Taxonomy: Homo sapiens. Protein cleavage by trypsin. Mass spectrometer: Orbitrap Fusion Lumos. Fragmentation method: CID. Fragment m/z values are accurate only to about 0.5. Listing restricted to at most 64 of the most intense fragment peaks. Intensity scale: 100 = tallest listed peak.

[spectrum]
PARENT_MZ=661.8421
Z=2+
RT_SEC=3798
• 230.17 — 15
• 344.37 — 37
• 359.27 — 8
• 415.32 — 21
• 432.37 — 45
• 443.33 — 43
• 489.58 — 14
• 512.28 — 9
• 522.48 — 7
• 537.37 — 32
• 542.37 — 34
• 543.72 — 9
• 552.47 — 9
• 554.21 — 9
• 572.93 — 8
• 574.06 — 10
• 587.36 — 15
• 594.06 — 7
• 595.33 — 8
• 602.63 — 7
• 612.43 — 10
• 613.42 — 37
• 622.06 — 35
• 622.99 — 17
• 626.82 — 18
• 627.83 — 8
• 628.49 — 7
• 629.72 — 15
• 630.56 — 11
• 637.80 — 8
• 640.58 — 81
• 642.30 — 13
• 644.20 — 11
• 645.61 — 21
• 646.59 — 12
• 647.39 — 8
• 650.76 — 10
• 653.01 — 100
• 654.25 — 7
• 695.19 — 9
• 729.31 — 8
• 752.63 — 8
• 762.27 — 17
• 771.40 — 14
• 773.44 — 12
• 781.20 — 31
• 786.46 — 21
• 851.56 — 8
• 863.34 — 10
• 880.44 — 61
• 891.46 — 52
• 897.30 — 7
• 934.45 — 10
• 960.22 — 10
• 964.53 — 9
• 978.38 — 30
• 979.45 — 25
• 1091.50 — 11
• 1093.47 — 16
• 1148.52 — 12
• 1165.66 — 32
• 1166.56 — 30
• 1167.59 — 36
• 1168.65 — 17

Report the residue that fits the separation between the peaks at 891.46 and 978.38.
That is a gap of 86.92, so it matches serine (S) (residue mass 87.03).

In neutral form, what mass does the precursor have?
Using (m/z − 1.00728) × 2, the mass is 1321.670 Da.

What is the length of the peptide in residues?
Its length is 10 residues.

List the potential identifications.
1) (+229.16)-NVVAC(+45.99)ESIGR, very high, 99%

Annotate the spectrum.
344.37 b1, 415.32 a2, 432.37 y4, 443.33 b2, 542.37 b3, 595.33 b4-H2O, 613.42 b4, 653.01 p-H2O^2+, 762.27 b5, 781.20 y7, 880.44 y8, 891.46 b6, 978.38 b7, 979.45 y9, 1091.50 b8, 1148.52 b9

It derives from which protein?
Large ribosomal subunit protein uL18m (MRPL18, Q9H0U6), residues 121 to 130.

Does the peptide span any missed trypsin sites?
No.

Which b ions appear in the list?
b1, b2, b3, b4, b5, b6, b7, b8 and b9.

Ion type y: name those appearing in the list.
y4, y7, y8 and y9.